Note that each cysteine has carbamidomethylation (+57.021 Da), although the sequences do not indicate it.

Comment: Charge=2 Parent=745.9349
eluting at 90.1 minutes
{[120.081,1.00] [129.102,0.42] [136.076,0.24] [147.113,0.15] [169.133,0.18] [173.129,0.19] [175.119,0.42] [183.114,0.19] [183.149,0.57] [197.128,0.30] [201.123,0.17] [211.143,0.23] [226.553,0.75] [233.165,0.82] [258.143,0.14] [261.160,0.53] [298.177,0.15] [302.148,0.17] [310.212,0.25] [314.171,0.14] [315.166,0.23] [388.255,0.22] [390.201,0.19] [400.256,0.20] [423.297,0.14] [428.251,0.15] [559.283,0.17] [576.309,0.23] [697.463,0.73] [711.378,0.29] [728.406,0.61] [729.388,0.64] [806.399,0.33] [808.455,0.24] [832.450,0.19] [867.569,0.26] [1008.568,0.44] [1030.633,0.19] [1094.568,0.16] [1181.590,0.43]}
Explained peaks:
y1 147.11
y3 388.26
y6 697.46
y8 867.57
y9 1030.63
b2 261.16
b3 390.20
y1-18 129.10
y2-17 258.14
a2 233.17
IPV internal 310.21
LEA internal 314.17
IPVI internal 423.30
immonium F 120.08
immonium Y 136.08
Proposed peptides:
* FLEAYGIPVIIQK | firm
PTMs: none
Chemical formula: C73H115N15O18
Calculated monoisotopic mass: 1489.8545 Da
Precursor mass error: +0.5 ppm
Share of listed intensity explained: 42%
Bond coverage: 7 of 12
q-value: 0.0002
Protein's organism: Fervidobacterium pennivorans
Observed mass: 1489.855 Da

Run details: The sample was obtained from Fervidobacterium pennivorans DSM 9078. Proteins were extracted by bead-beating, briefly run into SDS-PAGE as a single band, alkylated and digested with trypsin. Peptides were analysed on an Orbitrap Exploris 480 in data-dependent mode and quantified by spectral counting. Sample conditions: strain: DSM 9078; genome: CP003260. The peptides come from proteins digested with trypsin. Note that the instrument was Orbitrap Exploris 480.